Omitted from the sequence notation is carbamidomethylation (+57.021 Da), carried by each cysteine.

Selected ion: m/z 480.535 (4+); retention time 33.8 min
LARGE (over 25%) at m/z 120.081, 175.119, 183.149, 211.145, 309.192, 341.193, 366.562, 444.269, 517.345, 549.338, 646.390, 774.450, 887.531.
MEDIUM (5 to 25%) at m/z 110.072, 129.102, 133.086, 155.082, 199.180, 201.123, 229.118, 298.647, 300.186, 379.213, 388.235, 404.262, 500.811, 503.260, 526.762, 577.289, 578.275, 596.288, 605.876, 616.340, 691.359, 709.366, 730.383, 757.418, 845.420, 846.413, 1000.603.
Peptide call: M(ox)PLHTIIPLLQELTKR
Estimated confidence: 99%
Molecular formula: C87H151N23O23S; Theoretical neutral mass: 1918.1074 Da; Intensity explained: 70%; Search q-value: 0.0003
Peak identities:
| m/z | ion |
|---|---|
| 549.338 | y9^2 |
| 183.149 | internal-PL-CO |
| 646.390 | y5 |
| 211.145 | internal-PL |
| 887.531 | y7 |
| 774.450 | y6 |
| 175.119 | y1 |
| 366.562 | y9^3 |
| 444.269 | y7^2 |
| 517.345 | y4 |
| 298.647 | b5^2 |
| 709.366 | b6 |
| 500.811 | y8^2 |
| 1000.603 | y8 |
| 404.262 | y3 |
| 379.213 | y6-NH3^2 |
| 596.288 | b5 |
| 605.876 | y10^2 |
| 757.418 | y6-NH3 |
| 110.072 | immonium H |
| 578.275 | b5-H2O |
| 691.359 | b6-H2O |

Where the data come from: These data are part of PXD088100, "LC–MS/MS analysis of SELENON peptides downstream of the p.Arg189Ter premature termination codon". This one is from Homo sapiens. Experimental condition: strain: HEK293; material: cultured cells; genotype: expressing SELENON R189* nonsense variant (FLAG-tagged); treatment: sodium selenite; dose: 1 µM; extract: whole-cell lysate, gel-separated. Protease for the digest: trypsin. Instrument: Q Exactive, HCD.